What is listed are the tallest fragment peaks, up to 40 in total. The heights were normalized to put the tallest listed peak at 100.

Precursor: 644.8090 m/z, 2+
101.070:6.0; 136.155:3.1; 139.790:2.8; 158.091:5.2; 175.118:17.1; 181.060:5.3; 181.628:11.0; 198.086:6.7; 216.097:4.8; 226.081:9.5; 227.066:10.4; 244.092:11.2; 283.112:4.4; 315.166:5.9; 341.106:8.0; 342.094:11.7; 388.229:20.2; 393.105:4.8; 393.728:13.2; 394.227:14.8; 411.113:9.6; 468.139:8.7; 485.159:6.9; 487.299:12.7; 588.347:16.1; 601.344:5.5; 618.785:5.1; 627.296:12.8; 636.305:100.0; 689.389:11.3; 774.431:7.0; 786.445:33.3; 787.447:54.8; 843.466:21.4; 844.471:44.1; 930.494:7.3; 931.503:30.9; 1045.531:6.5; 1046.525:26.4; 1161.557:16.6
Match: QDDSGPTTVNVR (99%)
Error: -1.6 ppm; Share of listed intensity explained: 55%; Bonds covered: 9 of 11; Specificity: one end was not made by the enzyme; Residues whose order the peaks leave open: Q1-D2, N10-V11
Interpreted peaks: {"101.070": "a(1)", "158.091": "y(1)-NH3", "175.118": "y(1)", "216.097": "a(2)", "226.081": "b(2)-H2O", "227.066": "b(2)-NH3", "244.092": "b(2)", "315.166": "TVN internal", "341.106": "b(3)-H2O", "342.094": "b(3)-NH3", "388.229": "y(3)", "393.728": "y(7)^2", "485.159": "b(5)-H2O", "487.299": "y(4)", "588.347": "y(5)", "636.305": "p-NH3^2", "689.389": "y(6)", "786.445": "y(7)", "843.466": "y(8)", "930.494": "y(9)", "1045.531": "y(10)"}

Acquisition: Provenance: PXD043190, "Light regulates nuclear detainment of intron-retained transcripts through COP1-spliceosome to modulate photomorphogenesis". The analysed material came from Arabidopsis thaliana. Sample details: genotype: DCS2 overexpression (YFP tag); treatment: immunoprecipitation bait DCS2 (YFP tag). Digestion of the proteins employed trypsin. For these measurements the instrument was Orbitrap Fusion and fragmentation was done by HCD.